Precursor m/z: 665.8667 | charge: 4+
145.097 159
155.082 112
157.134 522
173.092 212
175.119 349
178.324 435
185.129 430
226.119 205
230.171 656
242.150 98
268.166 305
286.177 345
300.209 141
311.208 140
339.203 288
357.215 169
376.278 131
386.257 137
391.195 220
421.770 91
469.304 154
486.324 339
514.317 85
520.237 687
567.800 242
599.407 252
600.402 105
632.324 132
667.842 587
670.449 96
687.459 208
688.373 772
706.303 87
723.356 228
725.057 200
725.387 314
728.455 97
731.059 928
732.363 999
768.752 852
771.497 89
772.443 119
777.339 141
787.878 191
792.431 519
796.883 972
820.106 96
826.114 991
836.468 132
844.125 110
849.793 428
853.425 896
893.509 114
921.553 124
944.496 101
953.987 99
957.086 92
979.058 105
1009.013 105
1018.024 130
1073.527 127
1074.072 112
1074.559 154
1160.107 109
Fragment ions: y1 +R = 175.119, y3 +SE = 391.195, y4 +E = 520.237, y6 +AD = 706.303, y7 +A = 777.339, y8^2 +K(tmt) = 567.800, y9^2 +E = 632.324, y10^2 +A = 667.842, y11^2 +E = 732.363, y12^2 +E = 796.883, y13^2 +L = 853.425, y14^3 +K(tmt) = 688.373, y15^3 +Q = 731.059, y16^3 +L = 768.752, y17^3 +A = 792.431, y18^3 +T = 826.114, y19^3 +A = 849.793, b2 +LA = 185.129, b3 +T = 286.177, b4 +A = 357.215, y11-H2O^2 = 723.356, y12-H2O^2 = 787.878, b3-H2O = 268.166, b4-H2O = 339.203, b7-H2O^2 = 469.304, a2 = 157.134, internal AT-CO = 145.097, internal AT-H2O = 155.082, internal AT = 173.092, internal LQ = 242.150, internal QK(tmt) = 486.324, internal LQK(tmt) = 599.407, internal ALQK(tmt) = 670.449, internal QK(tmt)LE = 728.455, intact tag = 230.171
Suggested sequence: LATALQK(tmt)LEEAEK(tmt)AADESER - 99%
Modified residues: a TMT 6/10/11-plex tag on K7 and a TMT 6/10/11-plex tag on K13 | Formula: C108[13C]8H196N28[15N]2O40 | Calculated mass: 2659.4434 Da | Precursor mass error: -2.1 ppm | Matched intensity: 78% | Cleavages seen: 17 of 19 | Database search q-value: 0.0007 | Order not shown by the fragments: A15-D16, S18-E19

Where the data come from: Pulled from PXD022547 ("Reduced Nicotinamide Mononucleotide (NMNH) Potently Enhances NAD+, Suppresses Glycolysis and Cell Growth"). The sample comes from Homo sapiens. Digestion: trypsin. Run on Orbitrap Fusion Lumos, fragmented with HCD.